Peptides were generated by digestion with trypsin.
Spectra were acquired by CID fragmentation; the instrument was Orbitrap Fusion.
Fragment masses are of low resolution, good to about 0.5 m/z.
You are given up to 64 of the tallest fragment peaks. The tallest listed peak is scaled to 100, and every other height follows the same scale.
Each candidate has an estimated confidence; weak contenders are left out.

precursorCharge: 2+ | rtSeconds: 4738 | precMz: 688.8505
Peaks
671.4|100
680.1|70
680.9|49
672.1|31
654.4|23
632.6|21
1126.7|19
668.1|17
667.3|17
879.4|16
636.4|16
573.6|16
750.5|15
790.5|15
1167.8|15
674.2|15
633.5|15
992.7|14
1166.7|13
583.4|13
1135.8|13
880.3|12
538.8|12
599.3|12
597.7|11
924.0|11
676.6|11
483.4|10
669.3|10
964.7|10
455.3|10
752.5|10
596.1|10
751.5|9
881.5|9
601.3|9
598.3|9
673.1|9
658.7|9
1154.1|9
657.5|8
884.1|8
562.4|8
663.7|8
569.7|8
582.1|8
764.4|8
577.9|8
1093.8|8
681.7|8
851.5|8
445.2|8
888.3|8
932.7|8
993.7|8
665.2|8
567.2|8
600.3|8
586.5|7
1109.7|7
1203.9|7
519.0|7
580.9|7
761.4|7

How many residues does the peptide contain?
Length: 12 residues.

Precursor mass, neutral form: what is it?
1375.686 Da, the result of (m/z minus 1.00728) times 2.

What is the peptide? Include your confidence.
LPSSIEYSDLSR[+10.0083]
Chance of being right: 99%
Next best: none in contention

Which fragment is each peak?
680.1 is precursor-H2O^2+, 632.6 is y11^2+, 879.4 is y7, 750.5 is y6, 790.5 is b7, 992.7 is y8 or b9, 1166.7 is y10, 483.4 is y4-NH3, 751.5 is y6 M+1

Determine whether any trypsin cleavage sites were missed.
No, none.

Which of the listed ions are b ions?
b7.